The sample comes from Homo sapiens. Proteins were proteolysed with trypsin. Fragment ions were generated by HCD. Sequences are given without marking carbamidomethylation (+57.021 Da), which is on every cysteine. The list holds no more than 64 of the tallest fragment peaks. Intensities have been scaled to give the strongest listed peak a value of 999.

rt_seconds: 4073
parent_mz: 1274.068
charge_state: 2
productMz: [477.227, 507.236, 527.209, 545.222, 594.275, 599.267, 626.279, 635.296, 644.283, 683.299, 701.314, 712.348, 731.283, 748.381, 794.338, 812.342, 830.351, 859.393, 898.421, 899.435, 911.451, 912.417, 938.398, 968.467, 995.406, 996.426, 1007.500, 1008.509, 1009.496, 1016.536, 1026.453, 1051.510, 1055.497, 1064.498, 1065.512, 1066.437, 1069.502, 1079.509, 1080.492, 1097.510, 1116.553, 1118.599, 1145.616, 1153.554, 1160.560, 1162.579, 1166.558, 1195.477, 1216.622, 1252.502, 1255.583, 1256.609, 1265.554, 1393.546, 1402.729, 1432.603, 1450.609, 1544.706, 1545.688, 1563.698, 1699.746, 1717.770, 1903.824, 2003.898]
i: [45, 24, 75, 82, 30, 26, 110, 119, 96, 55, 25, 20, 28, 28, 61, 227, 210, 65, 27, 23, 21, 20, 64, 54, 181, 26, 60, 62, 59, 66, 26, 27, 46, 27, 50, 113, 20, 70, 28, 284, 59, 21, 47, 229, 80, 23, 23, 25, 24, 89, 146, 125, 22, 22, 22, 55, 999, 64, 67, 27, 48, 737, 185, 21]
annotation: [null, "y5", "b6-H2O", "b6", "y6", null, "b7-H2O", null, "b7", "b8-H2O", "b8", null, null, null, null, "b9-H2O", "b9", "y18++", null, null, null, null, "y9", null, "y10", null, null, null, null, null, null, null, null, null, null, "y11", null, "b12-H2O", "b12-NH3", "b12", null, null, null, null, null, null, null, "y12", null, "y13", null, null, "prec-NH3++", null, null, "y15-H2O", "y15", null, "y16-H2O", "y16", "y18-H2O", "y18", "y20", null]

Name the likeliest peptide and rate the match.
{"GTEAGQ[Deamidated]VGEPGIPTGEAGPSCSSASDK": "99%"}